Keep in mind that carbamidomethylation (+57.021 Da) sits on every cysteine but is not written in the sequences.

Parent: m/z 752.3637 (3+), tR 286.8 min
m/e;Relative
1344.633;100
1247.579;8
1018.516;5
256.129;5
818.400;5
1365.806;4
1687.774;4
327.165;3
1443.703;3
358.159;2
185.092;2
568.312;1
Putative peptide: (+42.01)-AAAAQLEDVPNDSLFHEVMR (strong)
Matched intensity: 97%; Cleavages seen: 9 of 19; Protein match: adenylate kinase (LOC112275717, A9RQJ3); Position in protein: 2-21; Taxon: Physcomitrium patens; Order taken from the database: A1-A2, Q5-L6, E7-D8, N11-D12, S13-L14, F15-R20
Peak labels:
mz,ion
185.092,b2
256.129,b3
327.165,b4
358.159,int. LED
568.312,b6
818.400,y6
1018.516,y8
1247.579,y10
1344.633,y11
1443.703,y12
1687.774,y14

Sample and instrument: The sample was taken from Physcomitrium patens. Cleavage enzyme: trypsin. Instrument: LTQ Orbitrap Velos.